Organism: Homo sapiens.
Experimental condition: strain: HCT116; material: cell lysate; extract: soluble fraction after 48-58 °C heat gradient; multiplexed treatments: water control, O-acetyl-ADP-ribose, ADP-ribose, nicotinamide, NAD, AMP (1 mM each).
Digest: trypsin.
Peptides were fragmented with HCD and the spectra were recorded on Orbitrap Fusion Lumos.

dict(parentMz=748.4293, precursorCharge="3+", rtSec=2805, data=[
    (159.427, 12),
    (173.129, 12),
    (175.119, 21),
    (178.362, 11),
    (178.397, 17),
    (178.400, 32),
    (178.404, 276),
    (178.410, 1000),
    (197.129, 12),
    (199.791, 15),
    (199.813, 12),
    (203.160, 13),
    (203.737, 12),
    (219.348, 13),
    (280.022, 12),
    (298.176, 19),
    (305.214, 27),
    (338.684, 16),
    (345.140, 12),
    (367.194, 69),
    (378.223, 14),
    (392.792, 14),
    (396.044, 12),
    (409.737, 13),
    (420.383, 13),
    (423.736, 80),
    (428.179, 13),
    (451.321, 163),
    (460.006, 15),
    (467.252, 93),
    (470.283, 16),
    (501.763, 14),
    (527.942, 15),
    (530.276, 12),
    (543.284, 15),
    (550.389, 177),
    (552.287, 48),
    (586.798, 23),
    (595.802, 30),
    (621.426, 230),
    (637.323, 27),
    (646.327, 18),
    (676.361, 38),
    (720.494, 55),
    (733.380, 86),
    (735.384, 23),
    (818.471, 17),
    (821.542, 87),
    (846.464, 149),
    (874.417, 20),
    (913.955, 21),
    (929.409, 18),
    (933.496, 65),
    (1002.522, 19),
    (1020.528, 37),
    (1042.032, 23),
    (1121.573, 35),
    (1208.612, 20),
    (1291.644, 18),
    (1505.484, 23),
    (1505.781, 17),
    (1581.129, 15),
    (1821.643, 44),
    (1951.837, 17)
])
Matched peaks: y(1) +K[TMTpro] = 451.321, y(2) +V = 550.389, y(3) +A = 621.426, y(4) +V = 720.494, y(5) +T = 821.542, b(3) +[TMTpro]-DQQ = 676.361, b(4) +G = 733.380, b(5) +L = 846.464, b(6) +S = 933.496, b(7) +S = 1020.528, b(8) +T = 1121.573, b(9) +S = 1208.612, b(7)-H2O = 1002.522, b(10)-H2O = 1291.644, b(12)-H2O = 1505.781, a(5) = 818.471, whole tag = 305.214
Match: [TMTpro]-DQQGLSSTSTLTVAVK[TMTpro] - 99%
Mods: a TMTpro tag on the N-terminus and a TMTpro tag on K16
Molecular formula: C84[13C]14H169N21[15N]4O33
Calculated mass: 2242.2666 Da
Matched intensity: 35%
From protein: Dyslexia-associated protein KIAA0319 (KIAA0319, Q5VV43)
Position in protein: 697-712
Species: Homo sapiens
Neutral mass: 2242.266 Da
Residues the ladder does not order: D1-Q3, T10-L11